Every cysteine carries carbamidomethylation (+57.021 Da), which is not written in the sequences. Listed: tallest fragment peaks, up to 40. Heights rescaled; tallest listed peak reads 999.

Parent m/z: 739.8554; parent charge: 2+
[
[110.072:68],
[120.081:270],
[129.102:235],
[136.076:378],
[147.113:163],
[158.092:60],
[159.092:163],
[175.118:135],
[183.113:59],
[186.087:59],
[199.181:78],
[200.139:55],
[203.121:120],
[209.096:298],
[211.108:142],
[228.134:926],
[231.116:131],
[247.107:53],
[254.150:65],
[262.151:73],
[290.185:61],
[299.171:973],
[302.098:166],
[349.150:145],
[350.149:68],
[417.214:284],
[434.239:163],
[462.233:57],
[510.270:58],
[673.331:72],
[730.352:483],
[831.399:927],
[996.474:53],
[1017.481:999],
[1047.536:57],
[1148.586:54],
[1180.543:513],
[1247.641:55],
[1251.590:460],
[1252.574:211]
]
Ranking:
1. INAYWTGYFTSR (secure, 99%)
Modified residues: none
Chemical formula: C70H95N17O19
Calculated monoisotopic mass: 1477.6990 Da
Matched intensity: 76%
Bond coverage: 9 of 11
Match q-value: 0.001
Order taken from the database: I1-N2, F9-T10
Explained peaks:
| m/z | ion |
|---|---|
| 120.081 | imm F |
| 136.076 | imm Y |
| 158.092 | y1-NH3 |
| 159.092 | imm W |
| 175.118 | y1 |
| 186.087 | NA internal |
| 200.139 | a2 |
| 211.108 | b2-NH3 |
| 228.134 | b2 |
| 262.151 | y2 |
| 299.171 | b3 |
| 349.150 | NAY internal |
| 350.149 | YW internal |
| 434.239 | a4 |
| 462.233 | b4 |
| 510.270 | y4 |
| 673.331 | y5 |
| 730.352 | y6 |
| 831.399 | y7 |
| 1017.481 | y8 |
| 1180.543 | y9 |
| 1251.590 | y10 |

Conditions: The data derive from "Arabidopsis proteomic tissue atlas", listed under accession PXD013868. The biological material was derived from Arabidopsis thaliana. Enzyme used for proteolysis: trypsin. Spectra were recorded on Q Exactive HF using HCD fragmentation.